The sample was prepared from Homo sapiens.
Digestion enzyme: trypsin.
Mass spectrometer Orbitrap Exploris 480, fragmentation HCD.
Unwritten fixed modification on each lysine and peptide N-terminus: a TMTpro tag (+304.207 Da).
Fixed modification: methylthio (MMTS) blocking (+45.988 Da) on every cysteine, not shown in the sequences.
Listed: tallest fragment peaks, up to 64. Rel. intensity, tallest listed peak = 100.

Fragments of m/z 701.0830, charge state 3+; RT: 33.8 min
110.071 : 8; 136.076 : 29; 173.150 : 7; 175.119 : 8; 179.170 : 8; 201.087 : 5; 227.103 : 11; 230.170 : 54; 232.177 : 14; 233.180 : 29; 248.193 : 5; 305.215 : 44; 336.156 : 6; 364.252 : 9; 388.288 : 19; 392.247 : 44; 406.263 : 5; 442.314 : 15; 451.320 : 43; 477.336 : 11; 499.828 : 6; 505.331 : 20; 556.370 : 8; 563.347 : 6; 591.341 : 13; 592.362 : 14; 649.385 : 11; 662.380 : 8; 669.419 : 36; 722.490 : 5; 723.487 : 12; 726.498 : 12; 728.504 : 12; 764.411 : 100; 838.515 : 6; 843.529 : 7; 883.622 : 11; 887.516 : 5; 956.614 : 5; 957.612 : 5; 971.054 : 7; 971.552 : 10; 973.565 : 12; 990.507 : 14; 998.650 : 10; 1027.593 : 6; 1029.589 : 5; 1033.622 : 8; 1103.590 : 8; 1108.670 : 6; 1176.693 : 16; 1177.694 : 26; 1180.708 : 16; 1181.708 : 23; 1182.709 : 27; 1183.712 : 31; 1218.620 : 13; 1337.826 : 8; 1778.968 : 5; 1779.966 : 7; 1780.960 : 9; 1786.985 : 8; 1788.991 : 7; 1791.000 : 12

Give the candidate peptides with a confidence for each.
* SISGDPEIDKK 90%

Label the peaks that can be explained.
ion	m/z
b5	764.411
intact tag	305.215
b1	392.247
y1	451.320
y6²⁺	669.419
b2	505.331
y2²⁺	442.314
b7	990.507
b3	592.362
b9	1218.620
a2	477.336
b4	649.385
y2	883.622
y3	998.650
a1	364.252
y4²⁺	556.370
y6	1337.826
b8	1103.590
y3²⁺	499.828
internal PEIDK	887.516

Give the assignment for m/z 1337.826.
m/z 1337.826 is y6: the last 6 residues (PEIDKK), charge 1+.